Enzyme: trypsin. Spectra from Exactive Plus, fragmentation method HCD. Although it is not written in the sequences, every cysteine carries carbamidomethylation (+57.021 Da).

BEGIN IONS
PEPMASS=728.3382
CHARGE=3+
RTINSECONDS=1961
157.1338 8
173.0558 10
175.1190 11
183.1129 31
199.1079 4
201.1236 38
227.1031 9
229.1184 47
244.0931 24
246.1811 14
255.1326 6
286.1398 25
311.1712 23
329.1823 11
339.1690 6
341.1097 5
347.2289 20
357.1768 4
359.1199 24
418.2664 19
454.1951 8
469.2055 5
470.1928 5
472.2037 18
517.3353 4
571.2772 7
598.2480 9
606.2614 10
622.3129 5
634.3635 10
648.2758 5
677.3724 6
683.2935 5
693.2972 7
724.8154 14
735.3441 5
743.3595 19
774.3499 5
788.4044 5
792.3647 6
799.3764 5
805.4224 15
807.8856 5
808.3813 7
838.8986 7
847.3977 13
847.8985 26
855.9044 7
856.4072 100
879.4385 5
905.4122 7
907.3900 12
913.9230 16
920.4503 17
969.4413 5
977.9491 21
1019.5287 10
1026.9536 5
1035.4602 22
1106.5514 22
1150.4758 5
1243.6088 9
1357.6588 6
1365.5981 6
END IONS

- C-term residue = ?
  Lysine, symbol K.

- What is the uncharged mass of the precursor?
  2181.993 Da, i.e. (m/z − 1.00728) × 3.

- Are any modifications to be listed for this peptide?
  No, nothing to report.

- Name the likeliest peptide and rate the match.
  LDGADPEGANHSVDQCVATVK
Reliability: very strong

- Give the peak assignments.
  {"internal DG": 173.0558, "internal PE-CO": 199.1079, "a2": 201.1236, "internal PE": 227.1031, "b2": 229.1184, "internal DQ": 244.0931, "y2": 246.1811, "b3": 286.1398, "a4": 329.1823, "b4-H2O": 339.1690, "y3": 347.2289, "b4": 357.1768, "internal DGAD": 359.1199, "y4": 418.2664, "b5-H2O": 454.1951, "internal PEGAN": 469.2055, "b5": 472.2037, "y5": 517.3353, "internal PEGANH": 606.2614, "y11++": 622.3129, "y14++": 743.3595, "y7-NH3": 788.4044, "y7": 805.4224, "y15++": 807.8856, "y15++ isotope": 808.3813, "y16-H2O++": 847.3977, "y16-NH3++": 847.8985, "y16++": 856.4072, "y17-NH3++": 905.4122, "y17++": 913.9230, "y8": 920.4503, "y19-NH3++": 969.4413, "y19++": 977.9491, "y9": 1019.5287, "y20-NH3++": 1026.9536, "y20++": 1035.4602, "y10": 1106.5514, "y11": 1243.6088, "y12": 1357.6588}

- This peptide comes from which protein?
  Corrinoid/iron-sulfur protein small subunit (acsD, Q07341), residues 102 to 122.

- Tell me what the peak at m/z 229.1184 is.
  What appears at m/z 229.1184 is b2, namely the first 2 residues (LD), charge 1+.